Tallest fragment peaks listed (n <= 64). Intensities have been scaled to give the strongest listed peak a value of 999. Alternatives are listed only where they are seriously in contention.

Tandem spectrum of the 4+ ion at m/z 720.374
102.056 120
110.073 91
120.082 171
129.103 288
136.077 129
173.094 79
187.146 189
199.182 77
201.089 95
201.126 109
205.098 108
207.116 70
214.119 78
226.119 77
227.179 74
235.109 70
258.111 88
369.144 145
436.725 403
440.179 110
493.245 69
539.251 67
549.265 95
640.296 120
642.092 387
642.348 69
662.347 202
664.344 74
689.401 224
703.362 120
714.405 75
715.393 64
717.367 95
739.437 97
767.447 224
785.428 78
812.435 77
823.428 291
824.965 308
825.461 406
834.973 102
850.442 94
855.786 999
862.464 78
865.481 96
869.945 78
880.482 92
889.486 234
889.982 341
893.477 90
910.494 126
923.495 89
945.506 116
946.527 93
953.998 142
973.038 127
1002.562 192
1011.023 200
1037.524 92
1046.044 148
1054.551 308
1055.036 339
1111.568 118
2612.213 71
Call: EAADAVTLSNEEDGVAAAIEKYALRGSK (0.90)
Modifications: none
Elemental formula: C122H200N34O46
Calculated mass: 2877.4356 Da
Explained intensity: 42%
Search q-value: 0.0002
Protein: Cof protein (DEACI_0321, A0A8S0WKY3)
Taxon: Acididesulfobacillus acetoxydans
Neutral mass: 2877.467 Da
Order taken from the database: E1-A2, A3-L8, G14-V15, A16-K28
Annotated peaks: y13^2 (689.40); y15^2 (767.45); y16^2 (824.97); y17^2 (889.49); y18^2 (954.00); y19^2 (1011.02); y20^2 (1054.55); y20^3 (703.36); y26^3 (893.48); b2 (201.09); y1-18 (129.10); y17-18^2 (880.48); y18-17^2 (945.51); y20-17^2 (1046.04); b4-18 (369.14); b5-18 (440.18); b6-18 (539.25); b7-18 (640.30); a1 (102.06); a2 (173.09); internal AAA (214.12); internal AAD (258.11); imm. Y (136.08); y16^2 13C (825.46); y17^2 13C (889.98)

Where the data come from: Origin (species): Acididesulfobacillus acetoxydans. Proteins were subjected to digestion with trypsin. Tandem mass spectra were obtained on Orbitrap Exploris 480 by means of HCD fragmentation.